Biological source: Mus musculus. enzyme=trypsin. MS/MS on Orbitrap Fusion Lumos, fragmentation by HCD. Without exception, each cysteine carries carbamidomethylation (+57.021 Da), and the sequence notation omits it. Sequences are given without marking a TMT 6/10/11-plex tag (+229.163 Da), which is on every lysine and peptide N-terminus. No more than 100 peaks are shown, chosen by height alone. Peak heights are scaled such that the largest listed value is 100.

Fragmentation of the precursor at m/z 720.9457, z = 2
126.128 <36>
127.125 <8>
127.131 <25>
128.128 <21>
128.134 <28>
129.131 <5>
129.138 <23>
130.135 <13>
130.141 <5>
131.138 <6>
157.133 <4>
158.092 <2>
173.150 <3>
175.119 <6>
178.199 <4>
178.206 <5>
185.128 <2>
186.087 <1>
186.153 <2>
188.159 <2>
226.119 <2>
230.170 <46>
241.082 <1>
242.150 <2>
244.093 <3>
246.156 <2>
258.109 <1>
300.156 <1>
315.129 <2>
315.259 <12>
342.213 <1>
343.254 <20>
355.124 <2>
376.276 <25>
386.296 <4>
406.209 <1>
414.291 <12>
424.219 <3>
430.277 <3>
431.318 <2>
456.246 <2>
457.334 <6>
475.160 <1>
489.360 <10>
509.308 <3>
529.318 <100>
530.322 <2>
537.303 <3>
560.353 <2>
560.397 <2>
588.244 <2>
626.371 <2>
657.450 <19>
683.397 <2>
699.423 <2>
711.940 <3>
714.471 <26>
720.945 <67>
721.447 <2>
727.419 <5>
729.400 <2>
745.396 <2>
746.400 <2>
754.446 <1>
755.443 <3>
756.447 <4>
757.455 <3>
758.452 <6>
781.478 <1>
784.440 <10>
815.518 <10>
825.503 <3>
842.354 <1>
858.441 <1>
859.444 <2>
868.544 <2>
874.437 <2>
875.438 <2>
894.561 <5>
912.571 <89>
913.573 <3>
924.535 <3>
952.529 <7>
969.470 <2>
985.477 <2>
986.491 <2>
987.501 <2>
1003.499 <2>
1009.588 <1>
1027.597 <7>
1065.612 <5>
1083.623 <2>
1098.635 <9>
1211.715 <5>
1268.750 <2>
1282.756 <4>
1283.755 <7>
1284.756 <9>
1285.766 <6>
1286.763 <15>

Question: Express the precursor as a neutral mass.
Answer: 1439.877 Da [(m/z − 1.00728) × 2].

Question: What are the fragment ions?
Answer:
y1: 376.276
y2: 489.360
y3: 560.397
y4: 657.450
y5: 714.471
y6: 815.518
y7: 912.571
y8: 1027.597
y9: 1098.635
b1: 343.254
b2: 414.291
b3: 529.318
b4: 626.371
b5: 727.419
b6: 784.440
b8: 952.529
b9: 1065.612
y7-H2O: 894.561
y8-H2O: 1009.588
a1: 315.259
a2: 386.296
a5: 699.423
a6: 756.447
a8: 924.535
precursor-H2O^2: 711.940
precursor^2: 720.945
internal AL-CO: 157.133
internal AL: 185.128
internal GPA: 226.119
internal PTGPA: 424.219
internal PTGPAL: 537.303
intact tag: 230.170
reporter: 126.128
reporter: 127.125
reporter: 127.131
reporter: 128.128
reporter: 128.134
reporter: 129.131
reporter: 129.138
reporter: 130.135
reporter: 130.141
reporter: 131.138
b3 M+1: 530.322
precursor^2 M+1: 721.447
a6 M+1: 757.455
y7 M+1: 913.573

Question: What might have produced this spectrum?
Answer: LADPTGPALK (confidence 99%)

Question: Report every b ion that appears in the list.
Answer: b1, b2, b3, b4, b5, b6, b8 and b9.